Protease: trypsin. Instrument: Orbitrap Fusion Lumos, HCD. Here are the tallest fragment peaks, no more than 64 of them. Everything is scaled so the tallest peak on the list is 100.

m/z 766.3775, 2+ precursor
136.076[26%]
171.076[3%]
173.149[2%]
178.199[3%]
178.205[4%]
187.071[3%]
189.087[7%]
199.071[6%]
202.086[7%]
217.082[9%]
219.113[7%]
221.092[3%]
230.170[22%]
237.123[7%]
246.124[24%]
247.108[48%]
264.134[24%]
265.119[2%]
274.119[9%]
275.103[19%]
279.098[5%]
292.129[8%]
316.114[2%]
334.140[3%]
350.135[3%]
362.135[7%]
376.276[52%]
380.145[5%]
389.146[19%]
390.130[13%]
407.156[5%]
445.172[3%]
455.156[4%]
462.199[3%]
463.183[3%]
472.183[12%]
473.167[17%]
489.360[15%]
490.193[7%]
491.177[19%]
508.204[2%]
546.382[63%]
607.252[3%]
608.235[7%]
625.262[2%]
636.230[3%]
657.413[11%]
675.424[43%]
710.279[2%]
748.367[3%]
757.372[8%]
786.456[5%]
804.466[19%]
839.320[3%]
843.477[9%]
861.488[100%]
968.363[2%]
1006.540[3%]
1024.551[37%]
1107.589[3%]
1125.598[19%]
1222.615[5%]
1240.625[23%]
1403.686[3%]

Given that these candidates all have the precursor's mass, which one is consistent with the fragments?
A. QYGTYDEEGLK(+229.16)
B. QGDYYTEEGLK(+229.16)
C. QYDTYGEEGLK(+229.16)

QYDTYGEEGLK(+229.16), option C. Number of matched b and y ions: 8 for A, 6 for B and 13 for C.

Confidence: very high
Fragment matches:
  376.28 y_1
  489.36 y_2
  546.38 y_3
  675.42 y_4
  804.47 y_5
  861.49 y_6
  1024.55 y_7
  1125.60 y_8
  1240.63 y_9
  1403.69 y_10
  292.13 b_2
  407.16 b_3
  508.20 b_4
  657.41 y_4-H2O
  786.46 y_5-H2O
  843.48 y_6-H2O
  1006.54 y_7-H2O
  1107.59 y_8-H2O
  1222.62 y_9-H2O
  274.12 b_2-H2O
  275.10 b_2-NH3
  389.15 b_3-H2O
  390.13 b_3-NH3
  490.19 b_4-H2O
  491.18 b_4-NH3
  710.28 b_6-H2O
  839.32 b_7-H2O
  968.36 b_8-H2O
  264.13 a_2
  757.37 prec-H2O^2+
  187.07 internal-GE
  189.09 internal-DT-CO
  199.07 internal-DT-H2O
  217.08 internal-DT
  221.09 internal-YG
  237.12 internal-TY-CO
  247.11 internal-TY-H2O
  265.12 internal-TY
  279.10 internal-YD
  316.11 internal-GEE
  350.14 internal-YGE
  362.14 internal-YDT-H2O
  380.15 internal-YDT
  136.08 imm Y
  230.17 whole tag